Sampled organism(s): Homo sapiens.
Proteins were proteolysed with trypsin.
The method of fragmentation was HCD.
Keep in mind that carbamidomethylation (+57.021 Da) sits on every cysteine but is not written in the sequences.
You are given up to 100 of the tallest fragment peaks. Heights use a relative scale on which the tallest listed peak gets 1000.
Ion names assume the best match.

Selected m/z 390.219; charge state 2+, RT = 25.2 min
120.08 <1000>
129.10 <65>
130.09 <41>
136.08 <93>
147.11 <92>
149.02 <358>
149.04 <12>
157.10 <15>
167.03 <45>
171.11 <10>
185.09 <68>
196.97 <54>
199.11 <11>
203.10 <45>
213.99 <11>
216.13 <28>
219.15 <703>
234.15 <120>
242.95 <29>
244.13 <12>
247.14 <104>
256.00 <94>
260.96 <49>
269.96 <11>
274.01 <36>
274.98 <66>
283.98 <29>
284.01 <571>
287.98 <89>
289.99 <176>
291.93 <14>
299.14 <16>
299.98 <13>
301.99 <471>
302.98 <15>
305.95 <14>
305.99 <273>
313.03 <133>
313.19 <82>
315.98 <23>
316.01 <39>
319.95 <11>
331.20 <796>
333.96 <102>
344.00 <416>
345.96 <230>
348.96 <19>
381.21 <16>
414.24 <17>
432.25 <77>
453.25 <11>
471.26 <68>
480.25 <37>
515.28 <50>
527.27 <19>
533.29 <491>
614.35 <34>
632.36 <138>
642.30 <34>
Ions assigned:
ion	m/z
y(1)	147.11
y(2)	234.15
y(3)	331.20
y(4)	432.25
y(5)	533.29
y(6)	632.36
b(2)	247.14
y(1)-H2O	129.10
y(1)-NH3	130.09
y(2)-H2O	216.13
y(3)-H2O	313.19
y(4)-H2O	414.24
y(5)-H2O	515.28
y(6)-H2O	614.35
a(2)	219.15
parent-H2O 2+	381.21
internal PS-CO	157.10
internal TP-CO	171.11
internal PS	185.09
internal TP	199.11
internal TT	203.10
immonium F	120.08
Top hit: FVTTPSK (prob. 99%)
Mods: none
Molecular formula: C36H58N8O11
Calculated mass: 778.4225 Da
Matched intensity: 52%
From protein: ETS domain-containing protein Elk-4 (ELK4, P28324)
Observed mass: 778.423 Da